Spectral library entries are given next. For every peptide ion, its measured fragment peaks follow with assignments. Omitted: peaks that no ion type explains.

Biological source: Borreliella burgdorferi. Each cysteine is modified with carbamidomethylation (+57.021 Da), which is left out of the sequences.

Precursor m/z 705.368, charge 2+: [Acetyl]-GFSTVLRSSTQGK
129.104   999 y1-H2O
147.114   408 y1
130.088   252 y1-NH3
247.110   191 b2
204.137   184 y2
890.473   177 b8
332.196   158 y3
120.082   146 F immonium
803.443   142 b7
101.072   50 Q immonium
Confidence: fairly high

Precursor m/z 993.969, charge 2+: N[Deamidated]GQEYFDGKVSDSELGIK
1132.624   999 y11
1394.719   984 y13
848.439   960 y8
1247.651   903 y12
301.115   805 b3
947.508   805 y9
430.158   684 b4
646.379   556 y6
317.219   537 y3
430.303   497 y4
1557.784   454 y14
147.113   439 y1
129.102   316 y1-H2O
593.222   305 b5
985.465   298 precursor-NH3++
1139.503   260 b10
258.109   249 int(QE)
413.131   248 b4-NH3
283.104   230 b3-H2O
1075.602   209 y10
130.086   207 y1-NH3
761.407   204 y7
779.898   204 y14++ iso1
412.147   202 b4-H2O
260.197   196 y2
565.227   190 a5
936.457   186 y17++
779.396   174 y14++
173.056   171 b2
740.291   162 b6
186.088   157 int(GQ)
402.163   153 a4
1341.561   149 b12
855.318   141 b7
136.076   136 Y immonium
576.197   135 b5-NH3
1687.827   134 y15 iso1
315.131   122 int(GQE)
1727.745   122 b16
1376.709   120 y13-H2O
1686.828   118 y15
984.967   116 precursor-H2O++
843.918   115 y15++
1230.631   114 y12-NH3
186.124   108 int(GK)
559.347   106 y5
120.081   103 F immonium
273.120   102 a3
575.212   101 b5-H2O
1121.493   99 b10-H2O
1229.641   98 y12-H2O
929.496   94 y9-H2O
421.173   92 int(QEY)
Confidence: high

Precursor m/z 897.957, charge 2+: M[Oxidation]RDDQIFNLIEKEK
866.460   999 precursor-CH4SO++ iso1
865.959   706 precursor-CH4SO++
129.102   365 y1-H2O
1327.664   283 b11-CH4SO
1198.622   238 b10-CH4SO
404.251   216 y3
1149.537   197 b9
1036.453   192 b8
533.294   189 y4
1391.663   184 b11
1085.538   164 b9-CH4SO
258.145   155 y2-H2O
1262.621   150 b10
775.342   148 b6
972.455   132 b8-CH4SO
276.156   127 y2
824.907   113 b13++
534.199   112 b4
470.200   112 b4-CH4SO
889.452   106 precursor-NH3++
922.410   87 b7
575.273   85 b9++
1455.760   76 b12-CH4SO
1456.760   76 b12-CH4SO iso1
646.378   74 y5
1234.625   74 a10
518.731   74 b8++
515.283   73 y4-H2O
1020.574   70 y8
387.188   66 int(EKE)
1121.543   64 a9
873.506   57 y7
888.952   55 precursor-H2O++
1261.713   52 y10
120.081   51 F immonium
662.258   51 b5
711.343   49 b6-CH4SO
858.418   46 b7-CH4SO
386.240   45 y3-H2O
147.113   43 y1
816.403   41 b13-H2O++ iso1
759.463   36 y6
747.346   36 a6
1363.666   35 a11
815.901   32 b13-H2O++
375.204   31 int(IFN)
Confidence: high